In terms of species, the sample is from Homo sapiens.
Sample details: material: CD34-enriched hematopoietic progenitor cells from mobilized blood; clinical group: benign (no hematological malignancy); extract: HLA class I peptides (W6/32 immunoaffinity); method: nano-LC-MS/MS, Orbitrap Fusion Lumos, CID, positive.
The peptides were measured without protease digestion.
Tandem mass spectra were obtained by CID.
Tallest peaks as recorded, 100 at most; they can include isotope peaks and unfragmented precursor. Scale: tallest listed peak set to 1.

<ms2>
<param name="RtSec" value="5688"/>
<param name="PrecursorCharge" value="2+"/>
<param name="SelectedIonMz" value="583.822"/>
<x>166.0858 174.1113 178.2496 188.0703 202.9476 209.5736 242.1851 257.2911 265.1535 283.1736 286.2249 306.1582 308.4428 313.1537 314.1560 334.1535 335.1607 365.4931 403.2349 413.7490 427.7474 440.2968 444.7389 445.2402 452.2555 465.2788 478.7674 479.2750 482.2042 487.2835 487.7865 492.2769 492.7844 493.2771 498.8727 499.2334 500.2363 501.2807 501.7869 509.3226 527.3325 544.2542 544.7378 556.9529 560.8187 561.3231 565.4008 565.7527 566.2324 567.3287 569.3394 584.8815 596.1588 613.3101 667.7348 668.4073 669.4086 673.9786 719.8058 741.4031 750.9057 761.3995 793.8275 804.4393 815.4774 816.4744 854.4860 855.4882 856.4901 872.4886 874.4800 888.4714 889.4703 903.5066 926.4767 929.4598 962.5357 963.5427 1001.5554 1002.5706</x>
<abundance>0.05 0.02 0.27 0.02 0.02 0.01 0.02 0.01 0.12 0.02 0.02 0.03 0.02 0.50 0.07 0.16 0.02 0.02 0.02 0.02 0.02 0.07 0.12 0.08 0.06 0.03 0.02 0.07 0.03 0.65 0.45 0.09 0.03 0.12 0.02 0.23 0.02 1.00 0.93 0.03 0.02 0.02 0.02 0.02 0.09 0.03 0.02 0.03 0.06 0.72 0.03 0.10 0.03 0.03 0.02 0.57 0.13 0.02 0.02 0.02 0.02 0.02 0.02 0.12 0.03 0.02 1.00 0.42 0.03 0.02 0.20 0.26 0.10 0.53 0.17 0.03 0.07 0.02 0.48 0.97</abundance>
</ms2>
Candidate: IGLREVWFF (99%)
Modifications: none
Calculated monoisotopic mass: 1165.6284 Da
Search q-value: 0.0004
Protein match: Moesin (MSN, P26038)
Protein's organism: Homo sapiens
Residues the ladder does not order: I1-R4
Fragment ions: [(501.2807, "b8^2"), (854.4860, "b7"), (501.7869, "b8^2 13C"), (668.4073, "b6"), (313.1537, "y2"), (1001.5554, "b8"), (855.4882, "b7 13C"), (499.2334, "y3"), (334.1535, "internal-WF"), (669.4086, "b6 13C"), (492.2769, "b8-H2O^2"), (440.2968, "b4"), (314.1560, "y2 13C"), (166.0858, "y1"), (569.3394, "b5"), (306.1582, "internal-WF-CO"), (856.4901, "b7 13C2"), (427.7474, "b7^2"), (500.2363, "y3 13C")]